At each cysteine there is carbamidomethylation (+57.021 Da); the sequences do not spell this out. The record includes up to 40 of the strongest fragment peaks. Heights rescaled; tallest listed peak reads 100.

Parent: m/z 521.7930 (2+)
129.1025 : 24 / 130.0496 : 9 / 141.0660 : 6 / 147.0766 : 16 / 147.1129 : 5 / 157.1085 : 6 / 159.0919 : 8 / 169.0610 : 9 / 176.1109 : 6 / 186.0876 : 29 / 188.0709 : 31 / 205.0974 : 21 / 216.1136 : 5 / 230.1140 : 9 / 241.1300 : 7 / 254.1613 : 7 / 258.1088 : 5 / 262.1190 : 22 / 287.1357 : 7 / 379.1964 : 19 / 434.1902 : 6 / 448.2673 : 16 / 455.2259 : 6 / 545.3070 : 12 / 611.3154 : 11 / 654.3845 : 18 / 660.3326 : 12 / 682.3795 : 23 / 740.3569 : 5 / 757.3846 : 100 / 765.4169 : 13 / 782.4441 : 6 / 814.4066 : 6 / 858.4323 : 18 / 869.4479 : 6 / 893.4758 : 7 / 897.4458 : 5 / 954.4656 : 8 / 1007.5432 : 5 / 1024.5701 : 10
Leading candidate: RPPPPHTQL (90%)
PTMs: none
Formula: C47H75N15O12
Calculated mass: 1041.5720 Da
Mass error: -0.5 ppm
Cleavages seen: 3 of 8
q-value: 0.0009
Protein's organism: Caenorhabditis elegans
Peak labels:
b6	682.3795
a6	654.3845
b4	448.2673
b7-H2O	765.4169
b2	254.1613
b8-H2O	893.4758
y8-NH3	869.4479

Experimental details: Species of origin: Caenorhabditis elegans. Sample conditions: strain: syp-4::ha(ie29); gfp::cosa-1(meIs8); genotype: HA-tagged SYP-4, GFP-tagged COSA-1; material: meiotic nuclei from germline; time: young adult (48 hours after L1); medium: peptone-enriched nematode growth medium with E. coli OP50; treatment: bait: anti-HA antibody (SYP-4::HA); extract: anti-HA immunoprecipitation, in-gel digestion. The peptides result from digestion with chymotrypsin.